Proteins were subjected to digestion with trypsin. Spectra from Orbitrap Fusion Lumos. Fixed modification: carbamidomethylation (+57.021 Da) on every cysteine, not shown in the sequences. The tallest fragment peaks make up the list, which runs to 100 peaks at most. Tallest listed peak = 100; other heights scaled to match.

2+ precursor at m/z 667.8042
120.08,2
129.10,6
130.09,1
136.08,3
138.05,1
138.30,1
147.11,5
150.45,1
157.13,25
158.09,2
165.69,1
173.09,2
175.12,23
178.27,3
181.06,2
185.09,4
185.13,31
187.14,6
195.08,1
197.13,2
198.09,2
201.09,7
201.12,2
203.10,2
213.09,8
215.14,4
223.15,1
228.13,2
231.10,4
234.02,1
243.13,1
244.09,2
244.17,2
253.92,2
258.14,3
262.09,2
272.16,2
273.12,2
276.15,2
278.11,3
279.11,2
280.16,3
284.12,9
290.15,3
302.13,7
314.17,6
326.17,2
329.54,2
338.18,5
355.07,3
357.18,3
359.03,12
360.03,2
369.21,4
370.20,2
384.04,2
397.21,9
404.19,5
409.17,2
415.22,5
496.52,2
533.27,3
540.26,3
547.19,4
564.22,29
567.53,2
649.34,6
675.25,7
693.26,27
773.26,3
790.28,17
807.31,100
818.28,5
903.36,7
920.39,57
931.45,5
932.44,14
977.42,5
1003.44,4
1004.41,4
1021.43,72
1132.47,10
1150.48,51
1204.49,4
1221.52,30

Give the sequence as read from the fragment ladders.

Since the precursor at m/z 667.8042 has charge 2+, its neutral mass is 1333.594 Da.

Start at 19.018 (water plus a proton) and follow the y series from the C-terminus:
y1 175.12: +156.10 = R
y2 290.15: +115.03 = D
y3 404.19: +114.04 = N
y4 564.22: +160.03 = C(+57.02)
y5 693.26: +129.04 = E
y6 807.31: +114.05 = N
y7 920.39: +113.08 = L/I
y8 1021.43: +101.04 = T
y9 1150.48: +129.05 = E
y10 1221.52: +71.04 = A
MH+ - last y ion: 113.08 = L/I

b-ion series, N-terminus onward, starting at 1.007 (a proton):
b2 185.13: +184.12 = maybe A + L/I; order not shown
b3 314.17: +129.04 = E
b4 415.22: +101.05 = T

The matched peptide reads LAETLNECNDR and has a calculated mass of 1333.593 Da. Note that the steps do not separate L from I.

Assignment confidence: 99%
Labelled peaks: [(807.31, "y6"), (1021.43, "y8"), (920.39, "y7"), (1150.48, "y9"), (185.13, "b2"), (1221.52, "y10"), (564.22, "y4"), (693.26, "y5"), (157.13, "a2"), (175.12, "y1"), (790.28, "y6-NH3"), (1132.47, "y9-H2O"), (284.12, "int AET-H2O"), (397.21, "b4-H2O"), (213.09, "int ET-H2O"), (675.25, "y5-H2O"), (903.36, "y7-NH3"), (201.09, "int AE"), (302.13, "int AET"), (187.14, "int TL-CO"), (314.17, "b3"), (404.19, "y3"), (415.22, "b4"), (547.19, "y4-NH3"), (1004.41, "y8-NH3"), (231.10, "int ET"), (215.14, "int TL"), (1204.49, "y10-NH3"), (290.15, "y2"), (357.18, "int LNE"), (244.09, "int NE"), (197.13, "int TL-H2O"), (158.09, "y1-NH3"), (228.13, "int LN"), (173.09, "int AE-CO"), (203.10, "int ET-CO"), (273.12, "y2-NH3")]